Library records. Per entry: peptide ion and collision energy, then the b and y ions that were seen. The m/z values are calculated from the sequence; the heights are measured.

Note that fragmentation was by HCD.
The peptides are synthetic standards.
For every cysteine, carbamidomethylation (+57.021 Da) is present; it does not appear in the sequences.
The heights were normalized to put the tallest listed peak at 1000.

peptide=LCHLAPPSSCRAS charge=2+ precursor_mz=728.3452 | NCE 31
274.122=9 = b(2)
411.181=330 = b(3)
431.198=15 = y(8)^2
524.265=184 = b(4)
591.788=171 = y(11)^2
595.302=387 = b(5)
671.803=39 = y(12)^2
675.824=9 = b(12)^2
764.336=56 = y(7)
861.388=1000 = y(8)
932.425=436 = y(9)
1045.510=150 = y(10)
1182.568=48 = y(11)

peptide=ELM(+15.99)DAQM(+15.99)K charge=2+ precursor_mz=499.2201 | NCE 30
147.113=552 = y(1)
243.134=222 = b(2)
294.148=447 = y(2)
378.157=534 = y(6)^2
422.207=225 = y(3)
493.244=422 = y(4)
608.271=1000 = y(5)
755.306=826 = y(6)

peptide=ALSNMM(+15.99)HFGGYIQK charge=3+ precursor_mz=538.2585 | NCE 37
147.113=838 = y(1)
185.128=1000 = b(2)
272.160=67 = b(3)
275.171=724 = y(2)
388.255=349 = y(3)
475.248=476 = y(8)^2
548.766=146 = y(9)^2
551.319=81 = y(4)
608.340=147 = y(5)
613.260=46 = b(11)^2
614.286=141 = y(10)^2
665.362=899 = y(6)
671.308=79 = y(11)^2
714.824=297 = y(12)^2
812.430=901 = y(7)
949.489=677 = y(8)
1096.524=91 = y(9)
1227.565=38 = y(10)

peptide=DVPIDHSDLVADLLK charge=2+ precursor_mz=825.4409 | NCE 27
147.113=30 = y(1)
215.103=22 = b(2)
260.197=27 = y(2)
312.155=25 = b(3)
373.281=32 = y(3)
425.239=9 = b(4)
555.811=22 = y(10)^2
559.345=27 = y(5)
613.325=46 = y(11)^2
639.304=9 = b(12)^2
658.413=12 = y(6)
669.867=11 = y(12)^2
677.325=12 = b(6)
695.846=8 = b(13)^2
718.393=1000 = y(13)^2
767.927=120 = y(14)^2
771.497=22 = y(7)
879.384=13 = b(8)
973.556=45 = y(9)
992.468=12 = b(9)
1091.537=12 = b(10)
1110.615=51 = y(10)
1225.642=55 = y(11)
1277.601=37 = b(12)
1338.726=18 = y(12)
1390.685=27 = b(13)
1435.779=38 = y(13)
1503.769=21 = b(14)

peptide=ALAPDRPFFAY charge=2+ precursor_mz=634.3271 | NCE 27
182.081=433 = y(1)
185.128=933 = b(2)
253.118=272 = y(2)
256.166=347 = b(3)
353.218=4 = b(4)
361.203=5 = b(7)^2
400.187=32 = y(3)
434.737=8 = b(8)^2
506.748=617 = y(8)^2
508.272=80 = b(9)^2
542.267=261 = y(9)^2
543.790=52 = b(10)^2
547.255=3 = y(4)
598.809=3 = y(10)^2
624.346=36 = b(6)
644.308=27 = y(5)
800.409=36 = y(6)
868.468=70 = b(8)
915.436=44 = y(7)
1012.489=1000 = y(8)
1015.536=197 = b(9)
1083.526=379 = y(9)
1086.573=173 = b(10)
1196.610=4 = y(10)

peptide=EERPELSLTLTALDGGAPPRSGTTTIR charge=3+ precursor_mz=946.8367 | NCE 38
175.119=640 = y(1)
259.092=25 = b(2)
415.194=207 = b(3)
528.272=56 = b(9)^2
543.307=121 = y(10)^2
635.338=34 = b(11)^2
635.847=1000 = y(13)^2
641.289=85 = b(5)
648.367=47 = y(6)
670.856=31 = b(12)^2
735.400=76 = y(7)
754.373=40 = b(6)
785.421=36 = y(16)^2
835.945=34 = y(17)^2
841.405=65 = b(7)
892.487=46 = y(18)^2
943.010=72 = y(19)^2
954.489=96 = b(8)
999.553=49 = y(20)^2
1043.069=62 = y(21)^2
1055.537=95 = b(9)
1099.611=52 = y(22)^2
1168.621=38 = b(10)
1212.658=122 = y(24)^2
1213.665=87 = y(12)
1568.817=142 = b(14)
1569.834=107 = y(16)